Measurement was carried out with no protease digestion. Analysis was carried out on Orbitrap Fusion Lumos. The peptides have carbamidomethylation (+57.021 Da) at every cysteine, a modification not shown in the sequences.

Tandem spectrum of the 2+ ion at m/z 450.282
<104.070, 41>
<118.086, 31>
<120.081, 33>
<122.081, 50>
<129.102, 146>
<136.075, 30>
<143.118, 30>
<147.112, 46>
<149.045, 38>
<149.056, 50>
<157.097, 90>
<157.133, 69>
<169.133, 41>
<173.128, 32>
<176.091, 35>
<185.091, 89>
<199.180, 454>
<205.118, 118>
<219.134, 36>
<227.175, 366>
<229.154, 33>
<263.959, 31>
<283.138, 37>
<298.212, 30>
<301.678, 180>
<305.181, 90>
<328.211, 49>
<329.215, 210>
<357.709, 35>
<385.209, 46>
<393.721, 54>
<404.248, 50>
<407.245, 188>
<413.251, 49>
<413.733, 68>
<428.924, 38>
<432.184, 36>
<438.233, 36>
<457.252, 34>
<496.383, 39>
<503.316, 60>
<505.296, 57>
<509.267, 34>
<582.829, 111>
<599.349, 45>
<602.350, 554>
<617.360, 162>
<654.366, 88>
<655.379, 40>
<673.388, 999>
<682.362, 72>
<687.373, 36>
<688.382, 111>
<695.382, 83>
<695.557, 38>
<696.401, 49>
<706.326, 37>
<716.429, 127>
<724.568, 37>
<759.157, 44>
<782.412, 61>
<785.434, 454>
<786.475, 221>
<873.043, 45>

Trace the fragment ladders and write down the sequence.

Precursor (2+) at m/z 450.282: neutral mass 898.549 Da.

Start at 19.018 (water plus a proton) and follow the y series from the C-terminus:
y1 147.112: +128.094 = K
y3 305.181: +158.069 = a gap that fits A + S, or G + T (order open)
y4 404.248: +99.067 = V
y5 505.296: +101.048 = T
y6 602.350: +97.054 = P
y7 673.388: +71.038 = A
y8 786.475: +113.087 = L/I
Last y ion to MH+: 113.08 = L/I

b ions read from the N-terminal end; the starting point is a proton (1.007):
b2 227.175: +226.168 = maybe L/I + L/I
b3 298.212: +71.037 = A

Sequence with mass gaps: LLAPTV<gap 158.069>K. Leu and Ile weigh the same, so both are written L.

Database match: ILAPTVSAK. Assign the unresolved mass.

The gap of 158.069 is SA, calculated 158.069.
Its calculated mass is 898.549 Da, and the precursor gives 898.549.

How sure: 99%
Annotated peaks: 129.10 -> y1-H2O+; 147.11 -> y1+; 199.18 -> a2+; 227.18 -> b2+; 298.21 -> b3+; 301.68 -> y6++; 305.18 -> y3+; 385.21 -> internal PTVS; 404.25 -> y4+; 505.30 -> y5+; 602.35 -> y6+; 655.38 -> y7-H2O+; 673.39 -> y7+; 786.48 -> y8+